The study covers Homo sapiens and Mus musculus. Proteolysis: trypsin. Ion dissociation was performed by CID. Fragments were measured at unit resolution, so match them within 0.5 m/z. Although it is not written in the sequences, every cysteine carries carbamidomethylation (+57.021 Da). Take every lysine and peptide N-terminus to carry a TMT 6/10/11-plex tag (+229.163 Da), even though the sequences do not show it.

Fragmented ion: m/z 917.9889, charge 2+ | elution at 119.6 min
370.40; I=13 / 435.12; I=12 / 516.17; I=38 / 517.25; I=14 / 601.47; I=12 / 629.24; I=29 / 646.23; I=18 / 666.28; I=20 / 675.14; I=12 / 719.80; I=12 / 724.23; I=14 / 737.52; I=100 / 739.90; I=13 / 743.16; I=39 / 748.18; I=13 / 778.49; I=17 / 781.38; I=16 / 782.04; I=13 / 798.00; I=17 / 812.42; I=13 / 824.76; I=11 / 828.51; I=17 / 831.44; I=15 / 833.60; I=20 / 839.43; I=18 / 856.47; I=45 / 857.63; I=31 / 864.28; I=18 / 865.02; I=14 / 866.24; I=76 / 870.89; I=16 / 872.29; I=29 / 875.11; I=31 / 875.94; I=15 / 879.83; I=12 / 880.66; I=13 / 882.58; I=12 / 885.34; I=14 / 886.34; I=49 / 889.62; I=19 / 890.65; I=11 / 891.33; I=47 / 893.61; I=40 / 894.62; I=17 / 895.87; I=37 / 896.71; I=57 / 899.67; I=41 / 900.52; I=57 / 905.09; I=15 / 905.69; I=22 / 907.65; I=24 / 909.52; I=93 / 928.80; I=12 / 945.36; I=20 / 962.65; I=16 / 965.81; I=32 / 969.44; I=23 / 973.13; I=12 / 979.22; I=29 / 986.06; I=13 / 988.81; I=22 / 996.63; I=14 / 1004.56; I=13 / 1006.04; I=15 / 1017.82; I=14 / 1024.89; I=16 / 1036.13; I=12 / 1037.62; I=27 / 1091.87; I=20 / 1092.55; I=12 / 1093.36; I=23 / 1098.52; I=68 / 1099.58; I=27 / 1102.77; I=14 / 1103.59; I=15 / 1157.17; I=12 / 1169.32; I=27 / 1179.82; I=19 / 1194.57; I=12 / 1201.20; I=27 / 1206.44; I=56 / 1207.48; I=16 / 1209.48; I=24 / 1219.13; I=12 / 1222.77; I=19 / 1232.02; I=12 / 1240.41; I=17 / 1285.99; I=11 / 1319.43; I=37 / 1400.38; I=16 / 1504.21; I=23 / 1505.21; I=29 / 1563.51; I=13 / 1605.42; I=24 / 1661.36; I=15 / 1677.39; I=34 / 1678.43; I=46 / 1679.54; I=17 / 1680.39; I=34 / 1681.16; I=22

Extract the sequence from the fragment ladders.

From precursor m/z 917.9889 and charge 2+, the neutral mass comes to 1833.963 Da.

y ions in order from the C-terminus, measured from water plus a proton (19.018):
y ion 435.12: +416.10 = a gap that this step does not resolve
y ion 666.28: +231.16 = possibly A + C(+57.02) (order not shown)
y ion 866.24: +199.96 = possibly A + E, or L/I + S, or T + V (order not shown)
y ion 979.22: +112.98 = L/I
y ion 1092.55: +113.33 = L/I
y ion 1206.44: +113.89 = N
y ion 1319.43: +112.99 = L/I
MH+ minus the last y ion: 515.54 = a gap that this step does not resolve

b series | from N-terminus | start H+ (1.007):
b ion 516.17: +515.16 = a gap that this step does not resolve
b ion 629.24: +113.07 = L/I
b ion 743.16: +113.92 = N
b ion 856.47: +113.31 = L/I
b ion 969.44: +112.97 = L/I
b ion 1098.52: +129.08 = E
b ion 1240.41: +141.89 = possibly A + A
b ion 1563.51: +323.10 = possibly C(+57.02) + Y, or H + W (order not shown)
Interval from the last b ion to the full peptide (MH+ less H2O): 253.45 = possibly P + R (order not shown)

Given the precursor mass, the b ion at 1098.52 and the y ion at 666.28 break bonds that are 71.18 apart: A
Given the precursor mass, the b ion at 1240.41 and the y ion at 666.28 break bonds that are 70.71 apart: A
Given the precursor mass, the b ion at 1240.41 and the y ion at 435.12 break bonds that are 160.45 apart: C(+57.02)
Given the precursor mass, the b ion at 1563.51 and the y ion at 435.12 break bonds that are 162.65 apart: Y

From these steps alone: <gap 515.16>LNLLEAACY<gap 253.45>. L is written for L/I.

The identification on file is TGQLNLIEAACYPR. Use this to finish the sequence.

515.16 Da is [TMT6plex]-TGQ, whose residues add up to 515.291.
253.45 Da is PR, whose residues add up to 253.154.
Calculated mass 1833.961 Da; observed 1833.963 Da.

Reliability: 99%
Fragment annotation:
y7 866.24
b8 1098.52
y10 1206.44
b6 856.47
b5 743.16
b3 516.17
y11 1319.43
b6 13C 857.63
y8 979.22
b4 629.24
b8 13C 1099.58
b7 969.44
y5 666.28
b6-NH3 839.43
b10 1240.41
y10 13C 1207.48
y12++ 724.23
b3 13C 517.25
b12 1563.51
y9 1092.55
y3 435.12